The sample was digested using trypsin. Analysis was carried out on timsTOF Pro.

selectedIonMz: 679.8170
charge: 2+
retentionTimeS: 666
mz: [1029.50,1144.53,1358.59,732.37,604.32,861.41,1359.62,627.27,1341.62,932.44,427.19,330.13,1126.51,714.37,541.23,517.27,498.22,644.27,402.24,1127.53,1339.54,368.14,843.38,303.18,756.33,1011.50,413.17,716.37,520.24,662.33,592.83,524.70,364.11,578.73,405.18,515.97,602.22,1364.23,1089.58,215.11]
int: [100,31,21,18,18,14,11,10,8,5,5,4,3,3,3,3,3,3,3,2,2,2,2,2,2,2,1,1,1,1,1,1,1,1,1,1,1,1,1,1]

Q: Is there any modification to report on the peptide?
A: Modifications to report: none.

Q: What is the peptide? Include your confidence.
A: DVDPAEQSDVQR
Match confidence: 99%

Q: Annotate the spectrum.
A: [(215.11, "b2"), (303.18, "y2"), (330.13, "b3"), (402.24, "y3"), (413.17, "DPAE internal"), (427.19, "b4"), (498.22, "b5"), (517.27, "y4"), (604.32, "y5"), (627.27, "b6"), (714.37, "y6-H2O"), (732.37, "y6"), (843.38, "y7-H2O"), (861.41, "y7"), (932.44, "y8"), (1011.50, "y9-H2O"), (1029.50, "y9"), (1126.51, "y10-H2O"), (1127.53, "y10-NH3"), (1144.53, "y10")]

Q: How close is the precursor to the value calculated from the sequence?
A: The error is +6.2 ppm relative to the theoretical m/z of 679.8128.

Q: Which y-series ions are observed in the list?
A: y2, y3, y4, y5, y6, y7, y8, y9 and y10.